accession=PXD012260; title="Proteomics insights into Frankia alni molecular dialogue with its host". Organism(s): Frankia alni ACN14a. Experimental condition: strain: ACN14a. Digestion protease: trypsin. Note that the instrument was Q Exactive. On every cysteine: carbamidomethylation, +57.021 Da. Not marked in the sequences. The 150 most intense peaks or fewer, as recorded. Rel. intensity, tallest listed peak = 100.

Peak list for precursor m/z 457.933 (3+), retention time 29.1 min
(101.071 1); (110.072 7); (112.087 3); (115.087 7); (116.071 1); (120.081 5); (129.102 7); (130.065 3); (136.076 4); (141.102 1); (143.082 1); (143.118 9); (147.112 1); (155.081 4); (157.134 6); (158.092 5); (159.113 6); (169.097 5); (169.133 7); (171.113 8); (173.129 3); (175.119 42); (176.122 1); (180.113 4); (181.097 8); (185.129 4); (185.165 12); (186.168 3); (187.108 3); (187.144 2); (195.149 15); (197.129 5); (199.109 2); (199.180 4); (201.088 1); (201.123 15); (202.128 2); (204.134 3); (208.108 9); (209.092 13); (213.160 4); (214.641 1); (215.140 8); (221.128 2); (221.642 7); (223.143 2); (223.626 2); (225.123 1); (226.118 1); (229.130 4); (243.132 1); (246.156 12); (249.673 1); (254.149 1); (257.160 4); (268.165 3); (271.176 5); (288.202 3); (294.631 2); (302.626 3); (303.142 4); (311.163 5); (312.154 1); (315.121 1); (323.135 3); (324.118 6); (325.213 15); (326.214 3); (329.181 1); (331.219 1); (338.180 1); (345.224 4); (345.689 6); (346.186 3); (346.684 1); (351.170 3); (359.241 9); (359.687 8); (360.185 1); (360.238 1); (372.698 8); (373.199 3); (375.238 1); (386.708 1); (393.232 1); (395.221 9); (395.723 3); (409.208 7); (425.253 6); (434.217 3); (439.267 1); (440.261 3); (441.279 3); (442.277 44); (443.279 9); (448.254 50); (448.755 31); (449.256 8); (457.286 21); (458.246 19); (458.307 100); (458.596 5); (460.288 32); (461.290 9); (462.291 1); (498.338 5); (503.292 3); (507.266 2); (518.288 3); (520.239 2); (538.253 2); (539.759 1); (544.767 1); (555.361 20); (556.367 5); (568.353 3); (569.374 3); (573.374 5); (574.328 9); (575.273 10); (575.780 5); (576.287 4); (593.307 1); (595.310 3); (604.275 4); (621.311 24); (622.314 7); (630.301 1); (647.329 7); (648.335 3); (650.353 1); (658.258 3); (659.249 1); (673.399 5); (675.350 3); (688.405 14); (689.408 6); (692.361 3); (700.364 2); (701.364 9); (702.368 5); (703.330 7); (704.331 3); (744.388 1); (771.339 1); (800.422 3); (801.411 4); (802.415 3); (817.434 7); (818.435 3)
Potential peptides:
#1 LGAHQNPVIPAVR (near certain)
Modifications: none
Theoretical neutral mass: 1370.7783 Da
Bond coverage: 8 of 12
From protein: Short-chain-fatty-acid--CoA ligase (Acyl-CoA synthetase) (FadK-like) (FRAAL3361, Q0RKF3)
Organism: Frankia alni
Neutral mass: 1370.777 Da
What each peak is:
442.277  y4
175.119  y1
621.311  b6
555.361  y5
443.279  y4 iso1
143.118  a2
171.113  b2
359.687  b7++
817.434  b8
221.642  y4++
622.314  b6 iso1
110.072  Imm-H
425.253  y4-NH3
158.092  y1-NH3
311.163  b6++
556.367  y5 iso1
345.224  y3
257.160  y2-NH3
351.170  b7-NH3++
112.087  Imm-R-NH3
268.165  PAV internal
818.435  b8 iso1
507.266  b5
176.122  y1 iso1
360.185  b7++ iso1
101.071  Imm-Q